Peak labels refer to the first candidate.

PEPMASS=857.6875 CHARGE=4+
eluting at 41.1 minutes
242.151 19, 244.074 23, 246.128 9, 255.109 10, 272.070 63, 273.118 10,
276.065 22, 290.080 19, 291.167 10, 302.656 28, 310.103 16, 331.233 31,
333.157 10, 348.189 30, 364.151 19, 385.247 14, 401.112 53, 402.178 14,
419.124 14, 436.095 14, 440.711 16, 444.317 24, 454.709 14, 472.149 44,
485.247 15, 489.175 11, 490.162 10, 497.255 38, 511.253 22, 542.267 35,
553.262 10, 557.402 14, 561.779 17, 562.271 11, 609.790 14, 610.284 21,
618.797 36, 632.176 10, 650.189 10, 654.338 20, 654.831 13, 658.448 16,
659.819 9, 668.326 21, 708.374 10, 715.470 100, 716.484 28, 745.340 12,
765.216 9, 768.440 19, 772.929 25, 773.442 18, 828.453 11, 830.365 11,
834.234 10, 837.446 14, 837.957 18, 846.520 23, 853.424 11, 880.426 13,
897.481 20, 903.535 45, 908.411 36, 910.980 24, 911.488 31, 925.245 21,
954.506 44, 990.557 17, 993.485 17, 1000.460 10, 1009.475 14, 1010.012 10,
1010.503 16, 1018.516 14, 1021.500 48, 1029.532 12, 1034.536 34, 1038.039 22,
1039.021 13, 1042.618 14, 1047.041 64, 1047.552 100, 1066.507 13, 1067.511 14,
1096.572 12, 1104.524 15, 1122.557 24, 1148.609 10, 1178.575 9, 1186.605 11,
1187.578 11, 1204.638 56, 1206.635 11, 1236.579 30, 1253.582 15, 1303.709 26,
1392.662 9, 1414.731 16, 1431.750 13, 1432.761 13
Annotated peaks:
m/z 291.167: y(3) +SGK
m/z 348.189: y(4) +G
m/z 485.247: y(5) +H
m/z 542.267: y(6) +G
m/z 768.440: y(8) +LL
m/z 897.481: y(9) +E
m/z 1034.536: y(10) +H
m/z 1204.638: y(12) +GL
m/z 1303.709: y(13) +V
m/z 1431.750: y(14) +Q
m/z 772.929: y(15)^2 +I
m/z 837.446: y(16)^2 +E
m/z 910.980: y(17)^2 +F
m/z 954.506: y(18)^2 +S
m/z 1018.516: y(19)^2 +Q
m/z 1047.041: y(20)^2 +G
m/z 1096.572: y(21)^2 +V
m/z 745.340: b(6)
m/z 908.411: b(7) +Y
m/z 454.709: b(7)^2
m/z 1021.500: b(8) +I
m/z 511.253: b(8)^2
m/z 1122.557: b(9) +T
m/z 561.779: b(9)^2
m/z 1236.579: b(10) +N
m/z 618.797: b(10)^2
m/z 668.326: b(11)^2 +V
m/z 1392.662: b(12) +G
m/z 1414.731: y(14)-NH3
m/z 828.453: y(16)-H2O^2
m/z 1010.012: y(19)-NH3^2
m/z 1038.039: y(20)-H2O^2
m/z 497.255: b(4)-H2O
m/z 1104.524: b(9)-H2O
m/z 553.262: b(9)-NH3^2
m/z 609.790: b(10)-H2O^2
m/z 610.284: b(10)-NH3^2
m/z 659.819: b(11)-NH3^2
m/z 853.424: prec-NH3^4
m/z 242.151: int IQ
m/z 255.109: int GQS-H2O
m/z 273.118: int GQS
m/z 364.151: int SFE
m/z 911.488: y(17)^2 13C
m/z 1432.761: y(14) 13C
Rank 1: DKDRETYITNVGQSFEIQVGLHELLGHGSGK, probability 0.99
Mods: none | Chemical formula: C149H235N43O50 | Monoisotopic mass: 3426.7168 Da | Precursor mass error: +1.2 ppm | Intensity explained: 47% | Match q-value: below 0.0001 | Protein: Dipeptidyl peptidase 3 (EmuJ_001028100, A0A068YK72) | Residues: 418-448 | Taxon: Echinococcus multilocularis | Stretches of unproven order: D1-T6, G20-L21, S29-K31

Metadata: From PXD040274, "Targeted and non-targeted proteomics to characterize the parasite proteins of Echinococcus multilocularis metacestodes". Organism(s): Echinococcus multilocularis. The study characterises the proteome of in vitro grown Echinococcus multilocularis metacestodes, comparing vesicle tissue, vesicle fluid and conditioned culture medium, plus vesicle fluid from infected mice, and uses targeted proteomics to follow uptake of HA-tagged antigen B subunits. The enzyme used for digestion was trypsin. Fragmentation method: HCD.